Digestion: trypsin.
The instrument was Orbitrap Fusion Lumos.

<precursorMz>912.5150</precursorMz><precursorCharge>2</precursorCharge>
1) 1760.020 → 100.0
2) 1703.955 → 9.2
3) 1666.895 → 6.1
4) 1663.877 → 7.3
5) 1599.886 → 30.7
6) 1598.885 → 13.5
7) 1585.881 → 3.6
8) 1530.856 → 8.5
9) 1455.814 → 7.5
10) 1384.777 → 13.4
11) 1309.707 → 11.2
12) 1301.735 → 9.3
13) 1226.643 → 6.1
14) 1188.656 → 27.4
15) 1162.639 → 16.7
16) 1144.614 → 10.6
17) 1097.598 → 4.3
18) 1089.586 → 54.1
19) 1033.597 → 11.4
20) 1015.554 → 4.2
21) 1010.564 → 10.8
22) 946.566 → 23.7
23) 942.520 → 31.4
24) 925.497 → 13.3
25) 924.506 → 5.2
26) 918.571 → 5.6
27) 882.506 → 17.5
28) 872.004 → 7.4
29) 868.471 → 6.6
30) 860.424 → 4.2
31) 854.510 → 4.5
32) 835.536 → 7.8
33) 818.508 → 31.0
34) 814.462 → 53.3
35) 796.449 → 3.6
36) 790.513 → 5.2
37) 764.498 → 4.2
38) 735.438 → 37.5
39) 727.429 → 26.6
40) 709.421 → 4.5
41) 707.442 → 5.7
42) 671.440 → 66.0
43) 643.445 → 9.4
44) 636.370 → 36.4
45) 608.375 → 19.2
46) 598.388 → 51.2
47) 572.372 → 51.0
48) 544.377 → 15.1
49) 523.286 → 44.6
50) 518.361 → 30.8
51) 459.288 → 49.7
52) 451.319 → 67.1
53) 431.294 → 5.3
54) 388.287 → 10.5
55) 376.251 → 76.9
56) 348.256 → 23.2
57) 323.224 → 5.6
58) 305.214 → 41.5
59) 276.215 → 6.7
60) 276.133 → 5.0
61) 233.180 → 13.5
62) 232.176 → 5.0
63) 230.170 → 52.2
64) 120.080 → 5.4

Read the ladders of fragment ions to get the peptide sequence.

The neutral mass calculated from the precursor m/z 912.5150 and charge 2+ is 1823.015 Da.

y series (read from the C-terminus; start 19.018, water plus a proton):
y1 451.319: +432.301 = K(+304.21)
y2 598.388: +147.069 = F
y3 727.429: +129.041 = E
y4 814.462: +87.033 = S
y5 942.520: +128.058 = Q
y6 1089.586: +147.066 = F
y7 1188.656: +99.070 = V
y8 1301.735: +113.079 = L/I
Last y ion to whole peptide (MH+): 522.29 = a gap (could be A + M(+15.99), or M + S, after taking off the terminal +304.21, in either order)

b series read N-terminus first; origin at a proton (1.007):
b1 376.251: +375.244 = A with the terminal +304.21
b2 523.286: +147.035 = M(+15.99)
b3 636.370: +113.084 = L/I
b4 735.438: +99.068 = V
b5 882.506: +147.068 = F
b6 1010.564: +128.058 = Q
b7 1097.598: +87.034 = S
b8 1226.643: +129.045 = E
Last b ion to whole peptide (MH+, less water): 579.37 = a gap (could be F + K(+304.21), in either order)

The matching peptide is (tmtpro)-AM(ox)IVFQSEFK(tmtpro); 1823.015 Da is its calculated mass. The mass differences alone cannot distinguish L from I.

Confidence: 99%
Matched peaks: 120.08 = immonium F, 276.13 = internal-FQ, 305.21 = tag ion, 348.26 = a1, 376.25 = b1, 451.32 = y1, 459.29 = b2-CH4SO, 523.29 = b2, 572.37 = b3-CH4SO, 598.39 = y2, 608.38 = a3, 636.37 = b3, 671.44 = b4-CH4SO, 707.44 = a4, 709.42 = y3-H2O, 727.43 = y3, 735.44 = b4, 796.45 = y4-H2O, 814.46 = y4, 818.51 = b5-CH4SO, 854.51 = a5, 882.51 = b5, 924.51 = y5-H2O, 925.50 = y5-NH3, 942.52 = y5, 946.57 = b6-CH4SO, 1010.56 = b6, 1033.60 = b7-CH4SO, 1089.59 = y6, 1097.60 = b7, 1162.64 = b8-CH4SO, 1188.66 = y7, 1226.64 = b8, 1301.74 = y8, 1309.71 = b9-CH4SO, 1384.78 = y9-CH4SO